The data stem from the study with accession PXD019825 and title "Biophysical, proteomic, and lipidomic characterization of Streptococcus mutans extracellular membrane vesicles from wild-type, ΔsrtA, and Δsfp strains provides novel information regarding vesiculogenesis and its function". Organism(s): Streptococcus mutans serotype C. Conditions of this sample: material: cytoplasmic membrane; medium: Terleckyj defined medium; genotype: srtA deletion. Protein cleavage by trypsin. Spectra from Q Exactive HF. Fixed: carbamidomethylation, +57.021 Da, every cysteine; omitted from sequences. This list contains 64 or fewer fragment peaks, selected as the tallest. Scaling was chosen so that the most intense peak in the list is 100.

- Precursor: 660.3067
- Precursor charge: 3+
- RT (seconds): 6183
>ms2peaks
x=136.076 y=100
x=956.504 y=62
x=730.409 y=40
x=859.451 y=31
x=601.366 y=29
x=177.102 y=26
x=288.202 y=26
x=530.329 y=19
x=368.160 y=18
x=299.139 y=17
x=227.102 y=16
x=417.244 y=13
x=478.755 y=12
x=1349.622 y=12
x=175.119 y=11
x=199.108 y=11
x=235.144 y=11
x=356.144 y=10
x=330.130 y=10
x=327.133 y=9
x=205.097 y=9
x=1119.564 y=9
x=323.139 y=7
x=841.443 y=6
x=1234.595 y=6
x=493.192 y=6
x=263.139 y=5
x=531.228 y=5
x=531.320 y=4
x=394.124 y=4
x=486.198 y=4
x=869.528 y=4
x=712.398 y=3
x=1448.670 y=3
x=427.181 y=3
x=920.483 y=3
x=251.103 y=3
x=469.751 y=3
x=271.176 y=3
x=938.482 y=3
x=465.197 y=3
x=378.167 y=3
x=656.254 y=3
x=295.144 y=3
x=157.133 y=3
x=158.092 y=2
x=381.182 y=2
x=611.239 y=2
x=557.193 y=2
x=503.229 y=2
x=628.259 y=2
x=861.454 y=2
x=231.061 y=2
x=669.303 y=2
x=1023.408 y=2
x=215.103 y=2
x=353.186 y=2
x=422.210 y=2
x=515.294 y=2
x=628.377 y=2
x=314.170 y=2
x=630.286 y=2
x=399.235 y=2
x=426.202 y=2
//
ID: GFYYVDDYPEEALELR
Confidence in the match: high, 99%
Modifications: none
Chemical formula: C92H127N19O30
Calculated monoisotopic mass: 1977.8996 Da
Mass error: -0.7 ppm
Matched intensity: 90%
Cleavages seen: 14 of 15
Measured neutral mass: 1977.898 Da
Order not shown by the fragments: G1-F2
Fragment assignments: 136.076 (immonium Y) | 158.092 (y1-17) | 175.119 (y1) | 177.102 (a2) | 199.108 (int PE-28) | 205.097 (b2) | 215.103 (int VD) | 227.102 (int PE) | 231.061 (int DD) | 235.144 (int YV-28) | 263.139 (int YV) | 271.176 (y2-17) | 288.202 (y2) | 299.139 (int YY-28) | 314.170 (int EAL) | 327.133 (int YY) | 330.130 (int VDD) | 356.144 (int PEE) | 368.160 (b3) | 378.167 (int YVD) | 394.124 (int DDY) | 399.235 (y3-18) | 417.244 (y3) | 426.202 (int YYV) | 427.181 (int PEEA) | 469.751 (y8-18^2) | 478.755 (y8^2) | 493.192 (int YVDD) | 503.229 (a4) | 530.329 (y4) | 531.228 (b4) | 601.366 (y5) | 630.286 (b5) | 712.398 (y6-18) | 730.409 (y6) | 841.443 (y7-18) | 859.451 (y7) | 956.504 (y8) | 1023.408 (b8) | 1119.564 (y9) | 1234.595 (y10) | 1349.622 (y11)